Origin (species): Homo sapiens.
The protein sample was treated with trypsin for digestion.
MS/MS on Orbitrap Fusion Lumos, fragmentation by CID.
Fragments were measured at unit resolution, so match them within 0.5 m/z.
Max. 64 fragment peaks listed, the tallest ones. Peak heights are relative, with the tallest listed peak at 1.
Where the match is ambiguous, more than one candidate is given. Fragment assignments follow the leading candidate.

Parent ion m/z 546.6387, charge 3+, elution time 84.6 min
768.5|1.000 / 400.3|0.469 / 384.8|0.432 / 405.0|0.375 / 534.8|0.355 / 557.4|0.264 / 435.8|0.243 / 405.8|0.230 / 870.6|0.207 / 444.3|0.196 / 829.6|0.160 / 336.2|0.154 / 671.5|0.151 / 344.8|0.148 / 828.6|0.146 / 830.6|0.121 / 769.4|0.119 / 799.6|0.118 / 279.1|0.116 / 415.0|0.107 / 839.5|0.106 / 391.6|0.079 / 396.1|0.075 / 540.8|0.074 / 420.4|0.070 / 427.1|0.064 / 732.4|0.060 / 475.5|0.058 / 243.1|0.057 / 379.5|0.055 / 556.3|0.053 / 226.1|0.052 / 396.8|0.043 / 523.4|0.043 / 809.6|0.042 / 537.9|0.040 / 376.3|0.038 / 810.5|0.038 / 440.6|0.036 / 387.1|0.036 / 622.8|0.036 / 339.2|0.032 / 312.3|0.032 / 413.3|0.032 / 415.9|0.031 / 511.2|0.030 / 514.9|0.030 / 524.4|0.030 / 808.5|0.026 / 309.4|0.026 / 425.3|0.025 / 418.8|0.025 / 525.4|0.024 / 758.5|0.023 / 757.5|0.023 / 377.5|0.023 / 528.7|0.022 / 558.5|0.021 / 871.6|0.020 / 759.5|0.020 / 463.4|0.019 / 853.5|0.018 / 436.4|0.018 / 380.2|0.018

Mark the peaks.
y6 at 768.5, b5++ at 400.3, y6++ at 384.8, b3 at 557.4, b6++ at 435.8, b6 at 870.6, b2 at 444.3, y5++ or b4++ at 336.2, b4 or y5 at 671.5, y6 iso1 at 769.4, b5 at 799.6, y7 at 839.5, y7++ at 420.4, b11++ at 732.4, y4 at 556.3, y2 at 312.3, y3 at 425.3, b3 iso1 at 558.5, b6 iso1 at 871.6

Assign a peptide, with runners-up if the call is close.
(tmt)-TLLNQAPDMLHR (confidence 99%)